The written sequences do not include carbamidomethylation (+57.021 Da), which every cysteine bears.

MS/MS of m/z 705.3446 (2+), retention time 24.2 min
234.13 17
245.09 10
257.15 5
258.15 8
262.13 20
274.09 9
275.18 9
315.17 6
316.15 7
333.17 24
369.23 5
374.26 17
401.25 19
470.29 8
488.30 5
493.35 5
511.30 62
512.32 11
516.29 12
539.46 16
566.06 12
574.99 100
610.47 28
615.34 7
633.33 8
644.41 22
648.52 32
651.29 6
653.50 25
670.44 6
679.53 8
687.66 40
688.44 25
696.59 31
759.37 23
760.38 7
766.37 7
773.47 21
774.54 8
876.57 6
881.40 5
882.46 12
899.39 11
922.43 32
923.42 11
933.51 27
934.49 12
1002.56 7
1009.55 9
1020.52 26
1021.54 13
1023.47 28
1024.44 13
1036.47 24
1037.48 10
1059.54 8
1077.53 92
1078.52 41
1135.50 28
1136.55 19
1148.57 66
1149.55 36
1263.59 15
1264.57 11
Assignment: NFAGSCYVHVQK
Confidence: 90%
Explained intensity: 72% | Cleavages seen: 11 of 11 | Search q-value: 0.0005 | Organism: Mycobacterium tuberculosis | Measured neutral mass: 1408.675 Da | Order not shown by the fragments: none
Identified fragments:
* 234.13 = a2
* 245.09 = b2-NH3
* 257.15 = y2-H2O
* 258.15 = y2-NH3
* 262.13 = b2
* 275.18 = y2
* 315.17 = b3-H2O
* 316.15 = b3-NH3
* 333.17 = b3
* 374.26 = y3
* 493.35 = y4-H2O
* 511.30 = y4
* 512.32 = y4 13C
* 539.46 = y9^2+
* 574.99 = y10^2+
* 610.47 = y5
* 648.52 = y11^2+
* 696.59 = precursor-H2O^2+
* 773.47 = y6
* 774.54 = y6 13C
* 881.40 = b8-H2O
* 882.46 = b8-NH3
* 899.39 = b8
* 933.51 = y7
* 934.49 = y7 13C
* 1002.56 = y8-H2O
* 1020.52 = y8
* 1021.54 = y8 13C
* 1036.47 = b9
* 1037.48 = b9 13C
* 1059.54 = y9-H2O
* 1077.53 = y9
* 1078.52 = y9 13C
* 1135.50 = b10
* 1136.55 = b10 13C
* 1148.57 = y10
* 1149.55 = y10 13C
* 1263.59 = b11
* 1264.57 = b11 13C

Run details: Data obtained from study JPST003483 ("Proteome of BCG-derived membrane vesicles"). Sample: Mycobacterium tuberculosis variant bovis BCG. Sample details: strain: BCG; material: membrane vesicles; extract: SDS-PAGE in-gel tryptic digest. Digestion enzyme: trypsin. Which instrument? LTQ Orbitrap Velos Pro. MS2 resolution: low (0.5 m/z tolerance).